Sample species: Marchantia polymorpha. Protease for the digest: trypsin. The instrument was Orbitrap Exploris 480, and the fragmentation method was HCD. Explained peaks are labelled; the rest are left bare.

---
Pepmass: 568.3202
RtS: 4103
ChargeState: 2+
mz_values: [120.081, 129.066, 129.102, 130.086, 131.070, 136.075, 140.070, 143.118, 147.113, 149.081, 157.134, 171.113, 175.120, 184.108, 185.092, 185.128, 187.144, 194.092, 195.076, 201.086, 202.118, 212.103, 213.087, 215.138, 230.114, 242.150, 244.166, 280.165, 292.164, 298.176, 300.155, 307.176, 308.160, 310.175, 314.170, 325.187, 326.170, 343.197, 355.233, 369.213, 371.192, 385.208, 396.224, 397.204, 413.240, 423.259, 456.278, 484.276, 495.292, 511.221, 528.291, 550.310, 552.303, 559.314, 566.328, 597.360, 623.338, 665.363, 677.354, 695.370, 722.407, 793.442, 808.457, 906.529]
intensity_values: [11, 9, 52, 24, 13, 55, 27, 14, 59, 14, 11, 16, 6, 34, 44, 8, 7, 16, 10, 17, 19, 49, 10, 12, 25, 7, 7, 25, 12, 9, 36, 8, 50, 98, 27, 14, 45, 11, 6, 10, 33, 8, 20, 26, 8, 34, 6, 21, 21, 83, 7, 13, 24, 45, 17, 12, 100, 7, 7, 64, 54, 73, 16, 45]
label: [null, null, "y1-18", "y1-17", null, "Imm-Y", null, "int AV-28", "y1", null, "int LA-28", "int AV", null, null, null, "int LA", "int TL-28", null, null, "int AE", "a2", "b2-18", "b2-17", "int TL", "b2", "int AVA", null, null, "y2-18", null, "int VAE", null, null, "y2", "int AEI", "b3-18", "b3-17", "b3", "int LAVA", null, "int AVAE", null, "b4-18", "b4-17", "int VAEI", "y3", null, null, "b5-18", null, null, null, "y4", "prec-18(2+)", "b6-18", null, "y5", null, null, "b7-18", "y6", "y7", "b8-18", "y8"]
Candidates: {"QTLAVAEIYK": "99%"}
Molecular formula: C52H86N12O16
Calculated monoisotopic mass: 1134.6285 Da
Precursor mass error: -2.3 ppm
Explained intensity: 73%